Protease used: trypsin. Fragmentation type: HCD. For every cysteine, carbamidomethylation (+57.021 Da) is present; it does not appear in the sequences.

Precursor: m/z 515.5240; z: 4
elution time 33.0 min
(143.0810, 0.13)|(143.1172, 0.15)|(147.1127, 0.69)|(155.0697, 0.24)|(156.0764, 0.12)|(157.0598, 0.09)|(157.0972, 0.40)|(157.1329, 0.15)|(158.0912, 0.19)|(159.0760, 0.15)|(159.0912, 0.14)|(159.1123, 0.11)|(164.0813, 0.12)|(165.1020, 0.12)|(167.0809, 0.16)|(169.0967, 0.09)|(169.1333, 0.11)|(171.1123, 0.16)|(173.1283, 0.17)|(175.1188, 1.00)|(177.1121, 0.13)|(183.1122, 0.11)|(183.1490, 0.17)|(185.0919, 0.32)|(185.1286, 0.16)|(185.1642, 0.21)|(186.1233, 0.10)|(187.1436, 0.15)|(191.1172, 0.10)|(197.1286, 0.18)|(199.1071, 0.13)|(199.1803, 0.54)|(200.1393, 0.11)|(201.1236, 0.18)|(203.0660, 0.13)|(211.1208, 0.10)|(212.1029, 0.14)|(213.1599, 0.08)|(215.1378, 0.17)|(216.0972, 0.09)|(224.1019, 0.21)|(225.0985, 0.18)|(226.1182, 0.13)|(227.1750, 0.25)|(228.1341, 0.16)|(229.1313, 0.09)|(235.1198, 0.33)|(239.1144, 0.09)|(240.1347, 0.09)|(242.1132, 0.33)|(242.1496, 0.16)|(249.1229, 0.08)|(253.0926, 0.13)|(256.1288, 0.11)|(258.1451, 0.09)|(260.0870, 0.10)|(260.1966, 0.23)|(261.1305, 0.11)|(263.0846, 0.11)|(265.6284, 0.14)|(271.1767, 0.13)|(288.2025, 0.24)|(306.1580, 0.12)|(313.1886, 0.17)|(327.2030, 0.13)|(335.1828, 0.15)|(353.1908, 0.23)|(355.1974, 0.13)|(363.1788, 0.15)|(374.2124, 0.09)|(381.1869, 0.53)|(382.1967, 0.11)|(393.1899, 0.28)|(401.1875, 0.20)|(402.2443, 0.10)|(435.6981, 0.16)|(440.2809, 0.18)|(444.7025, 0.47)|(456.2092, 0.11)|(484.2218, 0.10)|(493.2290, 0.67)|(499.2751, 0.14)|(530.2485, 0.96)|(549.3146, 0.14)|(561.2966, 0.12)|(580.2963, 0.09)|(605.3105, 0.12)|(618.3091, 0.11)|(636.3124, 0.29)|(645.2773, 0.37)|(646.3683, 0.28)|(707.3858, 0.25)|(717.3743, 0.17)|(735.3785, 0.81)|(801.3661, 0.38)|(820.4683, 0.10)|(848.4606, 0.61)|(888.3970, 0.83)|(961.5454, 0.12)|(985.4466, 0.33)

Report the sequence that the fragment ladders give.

The 4+ precursor at m/z 515.5240 corresponds to a neutral mass of 2058.067 Da.

Reading from the C-terminal end, the y series starts at water plus a proton (19.018):
y1 175.1188: +156.1010 = R
y2 306.1580: +131.0392 = M
y3 393.1899: +87.0319 = S
y4 530.2485: +137.0586 = H
y5 645.2773: +115.0288 = D
y(n) 801.3661: +156.0888 = a gap, perhaps R, or G + V
y(n) 888.3970: +87.0309 = S
y(n) 985.4466: +97.0496 = P
Step from the last y ion to MH+: 1073.63 = a gap, not read here

b series | from N-terminus | start H+ (1.007):
b2 143.0810: +142.0737 = tentatively A + A
b4 381.1869: +238.1059 = a gap, perhaps H + T
b(n) 636.3124: +255.1255 = a gap, not read here
b(n) 735.3785: +99.0661 = V
b(n) 848.4606: +113.0821 = L/I
b(n) 961.5454: +113.0848 = L/I

b 961.5454 plus y 985.4466 differs from the neutral mass plus two protons by 113.09 = L/I

Sequence with mass gaps: {142.0737}{238.1059}{255.1255}VLLLPS{156.0888}DHSMR. Each L may be isoleucine.

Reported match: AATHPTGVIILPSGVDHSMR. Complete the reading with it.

Gap 142.0737 -> AA (142.074)
Gap 238.1059 -> TH (238.107)
Gap 255.1255 -> PTG (255.122)
Gap 156.0888 -> GV (156.090)
The peptide's calculated mass is 2058.068 Da.

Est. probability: 99%
Fragment matches: 175.1188 = y1, 530.2485 = y4, 888.3970 = y8, 735.3785 = b8, 493.2290 = y9++, 848.4606 = b9, 199.1803 = internal II-CO, 381.1869 = b4, 444.7025 = y8++, 157.0972 = internal GV, 801.3661 = y7, 645.2773 = y5, 985.4466 = y9, 235.1198 = internal HP, 242.1132 = internal PSG, 185.0919 = internal PS, 636.3124 = b7, 393.1899 = y3, 707.3858 = a8, 227.1750 = internal II, 353.1908 = a4, 224.1019 = internal PSG-H2O, 185.1642 = internal VI-CO, 401.1875 = y7++, 158.0912 = y1-NH3, 225.0985 = internal HS, 717.3743 = b8-H2O, 171.1123 = internal PT-CO, 167.0809 = internal PS-H2O, 435.6981 = y8-H2O++, 159.0760 = internal TG, 363.1788 = b4-H2O, 265.6284 = y4++, 253.0926 = internal DH, 226.1182 = b3-H2O, 355.1974 = internal PTGV, 143.0810 = b2, 199.1071 = internal PT, 961.5454 = b10, 306.1580 = y2, 456.2092 = internal PSGVD, 256.1288 = internal PTG, 484.2218 = y9-H2O++, 211.1208 = internal TH-CO, 820.4683 = a9, 258.1451 = internal TGV, 239.1144 = internal TH, 240.1347 = internal TGV-H2O, 213.1599 = internal VI